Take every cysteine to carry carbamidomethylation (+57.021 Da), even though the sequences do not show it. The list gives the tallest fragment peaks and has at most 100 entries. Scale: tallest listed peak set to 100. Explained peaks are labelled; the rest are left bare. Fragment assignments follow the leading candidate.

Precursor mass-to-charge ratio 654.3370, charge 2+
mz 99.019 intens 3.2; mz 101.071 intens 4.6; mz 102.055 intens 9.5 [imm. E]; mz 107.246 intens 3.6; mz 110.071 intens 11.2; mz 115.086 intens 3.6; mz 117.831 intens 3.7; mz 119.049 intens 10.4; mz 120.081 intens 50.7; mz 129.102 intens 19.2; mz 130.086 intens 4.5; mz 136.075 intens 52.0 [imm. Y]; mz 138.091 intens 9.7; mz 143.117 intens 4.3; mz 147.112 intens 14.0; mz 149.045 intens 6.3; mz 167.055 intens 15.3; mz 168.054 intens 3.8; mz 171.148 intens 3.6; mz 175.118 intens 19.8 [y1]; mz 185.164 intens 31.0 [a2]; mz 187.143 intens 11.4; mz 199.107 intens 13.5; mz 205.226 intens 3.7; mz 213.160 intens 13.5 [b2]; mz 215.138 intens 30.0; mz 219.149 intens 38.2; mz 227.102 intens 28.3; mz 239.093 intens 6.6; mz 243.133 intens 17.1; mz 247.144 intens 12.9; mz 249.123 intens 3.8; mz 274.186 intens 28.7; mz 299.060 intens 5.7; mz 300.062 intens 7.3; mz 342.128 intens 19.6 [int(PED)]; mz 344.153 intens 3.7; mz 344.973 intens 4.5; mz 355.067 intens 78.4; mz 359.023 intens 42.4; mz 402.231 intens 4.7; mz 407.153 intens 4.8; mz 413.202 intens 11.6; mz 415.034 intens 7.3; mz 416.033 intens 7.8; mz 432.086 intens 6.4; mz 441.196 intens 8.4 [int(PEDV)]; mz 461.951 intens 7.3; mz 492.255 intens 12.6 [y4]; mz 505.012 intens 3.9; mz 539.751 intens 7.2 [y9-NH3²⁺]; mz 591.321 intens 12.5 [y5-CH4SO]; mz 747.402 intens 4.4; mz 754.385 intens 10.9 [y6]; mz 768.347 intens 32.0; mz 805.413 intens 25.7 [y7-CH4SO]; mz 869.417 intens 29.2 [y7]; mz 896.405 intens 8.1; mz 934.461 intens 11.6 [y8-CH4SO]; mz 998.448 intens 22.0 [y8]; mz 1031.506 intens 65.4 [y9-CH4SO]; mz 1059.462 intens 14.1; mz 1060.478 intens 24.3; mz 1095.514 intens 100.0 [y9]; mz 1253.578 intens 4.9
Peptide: VLPEDVYAVM[Oxidation]R
ID confidence: firm, 98%
Chemical formula: C58H94N14O18S
Theoretical neutral mass: 1306.6591 Da
Neutral mass: 1306.659 Da

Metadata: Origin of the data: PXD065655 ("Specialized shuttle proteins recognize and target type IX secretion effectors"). Sample from Flavobacterium johnsoniae. Sample details: strain: CJ1827 (streptomycin-resistant derivative of ATCC 17061); material: cell lysate; medium: Casitone Yeast Extract (CYE); extract: anti-GFP co-immunoprecipitation after DSSO cross-linking. Protease for the digest: trypsin. The mass spectrometer was Q Exactive Plus. Note that fragments of known charge are reported as if singly charged.